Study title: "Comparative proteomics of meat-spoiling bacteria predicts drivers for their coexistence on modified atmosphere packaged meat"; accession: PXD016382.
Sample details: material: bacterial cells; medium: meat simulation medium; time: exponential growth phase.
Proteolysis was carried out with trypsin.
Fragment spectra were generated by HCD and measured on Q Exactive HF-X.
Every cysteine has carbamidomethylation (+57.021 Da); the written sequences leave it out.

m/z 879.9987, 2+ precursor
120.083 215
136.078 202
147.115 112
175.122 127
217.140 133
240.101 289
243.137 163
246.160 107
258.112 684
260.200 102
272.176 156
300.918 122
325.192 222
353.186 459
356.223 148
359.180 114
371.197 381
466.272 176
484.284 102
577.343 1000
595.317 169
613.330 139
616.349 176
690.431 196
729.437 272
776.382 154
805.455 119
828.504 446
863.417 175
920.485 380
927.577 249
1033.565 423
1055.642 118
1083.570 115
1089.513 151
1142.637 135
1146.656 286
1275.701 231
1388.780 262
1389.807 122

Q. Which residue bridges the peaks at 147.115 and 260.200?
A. The peaks are 113.085 apart, matching leucine or isoleucine (L/I) with residue mass 113.084.

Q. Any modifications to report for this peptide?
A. No, none.

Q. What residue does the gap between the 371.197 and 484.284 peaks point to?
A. Delta = 113.087; match: leucine or isoleucine (L/I) (residue mass 113.084).

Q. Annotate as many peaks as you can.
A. 136.078 -> Y immonium, 147.115 -> y1, 240.101 -> b2-H2O, 243.137 -> int. LE, 258.112 -> b2, 260.200 -> y2, 353.186 -> b3-H2O, 356.223 -> int. ILE, 371.197 -> b3, 466.272 -> b4-H2O, 484.284 -> b4, 577.343 -> y5, 595.317 -> b5-H2O, 613.330 -> b5, 690.431 -> y6, 805.455 -> y7, 920.485 -> y8, 1033.565 -> y9, 1146.656 -> y10, 1275.701 -> y11, 1388.780 -> y12

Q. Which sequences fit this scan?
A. EQILELIDDIPGYIK
Match probability: 0.90

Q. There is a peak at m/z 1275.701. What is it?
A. m/z 1275.701 is y11: the last 11 residues (ELIDDIPGYIK), charge 1+.